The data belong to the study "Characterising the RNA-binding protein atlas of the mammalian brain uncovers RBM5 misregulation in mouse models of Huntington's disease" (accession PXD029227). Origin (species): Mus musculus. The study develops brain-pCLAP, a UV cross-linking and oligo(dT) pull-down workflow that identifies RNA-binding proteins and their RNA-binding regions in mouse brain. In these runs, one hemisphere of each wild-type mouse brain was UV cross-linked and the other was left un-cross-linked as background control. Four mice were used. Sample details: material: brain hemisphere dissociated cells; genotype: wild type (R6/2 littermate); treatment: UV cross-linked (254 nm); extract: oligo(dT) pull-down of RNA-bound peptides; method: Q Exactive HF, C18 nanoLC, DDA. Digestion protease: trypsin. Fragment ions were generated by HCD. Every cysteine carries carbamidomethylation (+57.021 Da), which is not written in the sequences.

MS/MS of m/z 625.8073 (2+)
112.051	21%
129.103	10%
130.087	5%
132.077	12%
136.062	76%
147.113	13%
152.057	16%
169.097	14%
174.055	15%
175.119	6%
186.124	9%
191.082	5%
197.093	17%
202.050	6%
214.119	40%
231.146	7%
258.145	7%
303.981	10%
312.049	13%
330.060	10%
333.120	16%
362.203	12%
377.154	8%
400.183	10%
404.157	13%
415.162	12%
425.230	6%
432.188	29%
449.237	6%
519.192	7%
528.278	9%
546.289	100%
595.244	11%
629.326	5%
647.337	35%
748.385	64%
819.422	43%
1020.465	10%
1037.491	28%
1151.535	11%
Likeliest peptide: VNW[Dioxidation]ATTPSSQK
Certainty: 90%
Lower-ranked matches: none
Modified residues: dioxidation on W3; Theoretical neutral mass: 1249.5939 Da; Explained intensity: 67%; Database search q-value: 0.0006; Residues whose order the peaks leave open: S9-Q10
Annotated peaks:
| m/z | ion |
|---|---|
| 129.103 | y1-H2O |
| 130.087 | y1-NH3 |
| 147.113 | y1 |
| 186.124 | a2 |
| 197.093 | b2-NH3 |
| 214.119 | b2 |
| 258.145 | y2-NH3 |
| 333.120 | internal-NW[Dioxidation] |
| 362.203 | y3 |
| 400.183 | internal-PSSQ |
| 404.157 | internal-NW[Dioxidation]A |
| 415.162 | b3-NH3 |
| 432.188 | b3 |
| 449.237 | y4 |
| 528.278 | y5-H2O |
| 546.289 | y5 |
| 629.326 | y6-H2O |
| 647.337 | y6 |
| 748.385 | y7 |
| 819.422 | y8 |
| 1020.465 | y9-NH3 |
| 1037.491 | y9 |
| 1151.535 | y10 |